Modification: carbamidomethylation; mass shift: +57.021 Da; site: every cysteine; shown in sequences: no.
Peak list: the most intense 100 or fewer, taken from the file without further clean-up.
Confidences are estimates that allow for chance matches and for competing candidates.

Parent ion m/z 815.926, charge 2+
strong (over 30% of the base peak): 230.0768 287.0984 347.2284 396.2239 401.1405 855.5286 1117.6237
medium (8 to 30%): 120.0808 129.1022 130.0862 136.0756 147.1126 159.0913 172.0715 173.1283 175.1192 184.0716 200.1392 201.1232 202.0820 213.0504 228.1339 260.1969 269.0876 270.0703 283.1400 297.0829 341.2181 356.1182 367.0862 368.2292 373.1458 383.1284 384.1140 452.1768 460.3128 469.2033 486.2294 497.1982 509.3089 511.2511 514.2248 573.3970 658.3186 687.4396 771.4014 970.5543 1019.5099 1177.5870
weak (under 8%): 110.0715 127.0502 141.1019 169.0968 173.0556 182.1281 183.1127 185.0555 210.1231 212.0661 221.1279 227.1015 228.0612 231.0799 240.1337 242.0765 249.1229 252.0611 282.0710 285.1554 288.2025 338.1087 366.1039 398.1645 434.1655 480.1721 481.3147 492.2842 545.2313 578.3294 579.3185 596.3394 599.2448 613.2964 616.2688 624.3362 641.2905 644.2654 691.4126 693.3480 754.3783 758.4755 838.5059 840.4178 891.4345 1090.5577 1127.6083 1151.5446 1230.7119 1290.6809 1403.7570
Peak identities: y1 +K at 147.1126 | y2 +L at 260.1969 | y3 +S at 347.2284 | y4 +I at 460.3128 | y5 +L at 573.3970 | y6 +N at 687.4396 | y7 +A at 758.4755 | y8 +P at 855.5286 | y9 +D at 970.5543 | y10 +F at 1117.6237 | y11 +I at 1230.7119 | b2 +ND at 230.0768 | b3 +G at 287.0984 | b4 +N at 401.1405 | b5 +I at 514.2248 | y1-H2O at 129.1022 | y1-NH3 at 130.0862 | y8-NH3 at 838.5059 | b2-H2O at 212.0661 | b2-NH3 at 213.0504 | b3-H2O at 269.0876 | b3-NH3 at 270.0703 | b4-H2O at 383.1284 | b4-NH3 at 384.1140 | b5-NH3 at 497.1982 | b6-NH3 at 644.2654 | a2 at 202.0820 | a4 at 373.1458 | a5 at 486.2294 | internal PA-CO at 141.1019 | internal PA at 169.0968 | internal GN at 172.0715 | internal DG at 173.0556 | internal IS-CO at 173.1283 | internal IS-H2O at 183.1127 | internal NI-CO at 200.1392 | internal IS at 201.1232 | internal NI at 228.1339 | internal PAN at 283.1400 | internal GNI at 285.1554 | internal NLI at 341.2181 | internal PANL at 396.2239 | internal DPAN at 398.1645 | internal PANLI at 509.3089 | internal PANLIS at 596.3394 | immonium F at 120.0808 | b2 13C at 231.0799
Candidate peptides:
#1 NDGNIFDPANLISLK, probability 99%
Mods: none | Explained intensity: 70% | Bond coverage: 13 of 14 | Neutral mass: 1629.837 Da | Stretches of unproven order: N1-D2

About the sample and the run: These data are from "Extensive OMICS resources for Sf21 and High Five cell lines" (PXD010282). The study covers Spodoptera frugiperda and Trichoplusia ni. Cleavage enzyme: trypsin. Fragment m/z values are singly charged equivalents where a charge could be assigned, and as recorded otherwise.